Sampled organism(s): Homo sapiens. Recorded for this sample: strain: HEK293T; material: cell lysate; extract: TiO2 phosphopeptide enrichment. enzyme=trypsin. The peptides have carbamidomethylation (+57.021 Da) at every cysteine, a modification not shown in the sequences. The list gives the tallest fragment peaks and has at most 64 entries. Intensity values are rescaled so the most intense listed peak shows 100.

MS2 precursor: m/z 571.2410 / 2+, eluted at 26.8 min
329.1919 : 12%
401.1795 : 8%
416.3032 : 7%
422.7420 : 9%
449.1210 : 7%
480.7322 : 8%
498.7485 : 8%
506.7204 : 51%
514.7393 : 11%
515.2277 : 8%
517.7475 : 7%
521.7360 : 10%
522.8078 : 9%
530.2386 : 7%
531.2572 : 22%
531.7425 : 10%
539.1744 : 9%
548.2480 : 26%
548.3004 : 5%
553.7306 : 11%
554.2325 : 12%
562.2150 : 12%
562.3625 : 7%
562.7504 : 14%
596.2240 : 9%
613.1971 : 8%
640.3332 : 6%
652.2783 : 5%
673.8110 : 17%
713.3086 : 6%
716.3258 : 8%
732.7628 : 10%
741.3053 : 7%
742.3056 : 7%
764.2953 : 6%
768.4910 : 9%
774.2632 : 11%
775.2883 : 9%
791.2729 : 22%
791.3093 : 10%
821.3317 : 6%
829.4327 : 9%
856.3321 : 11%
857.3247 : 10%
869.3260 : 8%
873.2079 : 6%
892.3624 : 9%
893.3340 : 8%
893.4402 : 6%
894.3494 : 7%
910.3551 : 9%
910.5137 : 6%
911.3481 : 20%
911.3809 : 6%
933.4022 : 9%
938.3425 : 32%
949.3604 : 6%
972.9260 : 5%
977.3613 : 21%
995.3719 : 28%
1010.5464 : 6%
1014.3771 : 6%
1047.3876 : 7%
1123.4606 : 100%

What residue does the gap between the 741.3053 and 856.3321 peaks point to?
A gap of 115.0268 fits aspartate (D), residue mass 115.0269.

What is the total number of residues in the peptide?
8 residues.

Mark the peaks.
401.1795 → b3
506.7204 → y7(2+)
530.2386 → b4-H2O
548.2480 → b4
741.3053 → y5
791.2729 → b5
856.3321 → y6
910.3551 → a6
938.3425 → b6
977.3613 → b7-H2O
995.3719 → b7

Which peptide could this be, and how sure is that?
ERDFY[Phospho]FGK (confidence 99%)